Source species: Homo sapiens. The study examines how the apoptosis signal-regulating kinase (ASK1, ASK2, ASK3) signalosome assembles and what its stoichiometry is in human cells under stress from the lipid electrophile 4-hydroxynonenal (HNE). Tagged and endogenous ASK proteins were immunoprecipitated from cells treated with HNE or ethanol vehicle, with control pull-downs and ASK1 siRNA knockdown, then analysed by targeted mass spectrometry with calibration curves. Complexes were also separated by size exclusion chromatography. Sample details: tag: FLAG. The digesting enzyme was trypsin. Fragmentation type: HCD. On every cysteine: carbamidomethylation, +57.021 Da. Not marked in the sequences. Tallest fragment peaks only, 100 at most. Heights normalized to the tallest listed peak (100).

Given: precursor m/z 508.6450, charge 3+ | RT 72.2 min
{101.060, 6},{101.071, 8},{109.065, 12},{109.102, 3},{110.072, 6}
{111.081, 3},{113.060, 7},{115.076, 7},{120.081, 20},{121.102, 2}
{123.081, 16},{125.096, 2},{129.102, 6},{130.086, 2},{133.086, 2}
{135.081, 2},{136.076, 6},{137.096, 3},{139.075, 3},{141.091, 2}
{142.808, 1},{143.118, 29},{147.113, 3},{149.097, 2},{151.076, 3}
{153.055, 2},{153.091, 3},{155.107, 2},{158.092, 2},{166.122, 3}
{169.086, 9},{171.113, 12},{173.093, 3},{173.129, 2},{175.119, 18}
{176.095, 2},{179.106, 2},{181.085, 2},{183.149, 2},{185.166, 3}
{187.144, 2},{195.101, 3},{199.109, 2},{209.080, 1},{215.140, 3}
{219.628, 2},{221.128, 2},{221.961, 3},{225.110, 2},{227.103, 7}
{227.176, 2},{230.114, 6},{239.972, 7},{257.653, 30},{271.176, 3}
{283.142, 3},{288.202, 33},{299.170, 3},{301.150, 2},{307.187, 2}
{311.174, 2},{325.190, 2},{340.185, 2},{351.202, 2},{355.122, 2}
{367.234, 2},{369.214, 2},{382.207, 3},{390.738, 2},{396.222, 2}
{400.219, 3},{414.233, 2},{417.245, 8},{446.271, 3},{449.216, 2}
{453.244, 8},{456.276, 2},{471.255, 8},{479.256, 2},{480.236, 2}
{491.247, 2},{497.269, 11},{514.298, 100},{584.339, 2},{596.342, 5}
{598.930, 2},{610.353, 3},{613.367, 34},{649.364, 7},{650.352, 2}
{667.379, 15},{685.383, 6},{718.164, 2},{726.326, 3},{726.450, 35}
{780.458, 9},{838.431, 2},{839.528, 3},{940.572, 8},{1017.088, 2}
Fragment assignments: 175.119 [y1 +R], 288.202 [y2 +L], 417.245 [y3 +E], 514.298 [y4 +P], 257.653 [y4(2+)], 613.367 [y5 +V], 307.187 [y5(2+)], 726.450 [y6 +L], 839.528 [y7 +I], 171.113 [b2 +AV], 299.170 [b3 +Q], 400.219 [b4 +T], 471.255 [b5 +A], 584.339 [b6 +I], 685.383 [b7 +T], 158.092 [y1-NH3], 497.269 [y4-NH3], 596.342 [y5-NH3], 382.207 [b4-H2O], 453.244 [b5-H2O], 667.379 [b7-H2O], 780.458 [b8-H2O], 143.118 [a2], 271.176 [a3], 173.093 [internal-TA], 187.144 [internal-IT-CO], 199.109 [internal-PE-CO], 215.140 [internal-IT], 227.103 [internal-PE], 227.176 [internal-IL], 230.114 [internal-QT], 283.142 [internal-QTA-H2O], 301.150 [internal-QTA], 340.185 [internal-PEL], 414.233 [internal-QTAI], 101.071 [Q immonium]
Rank 1: AVQTAITILVPELR
Confidence: very high
Next best: none in contention
Modified residues: none; Mass error: +3.2 ppm; Source protein: Mitogen-activated protein kinase kinase kinase 5 (MAP3K5, Q99683); Residues: 1162-1175; Precursor neutral mass: 1522.913 Da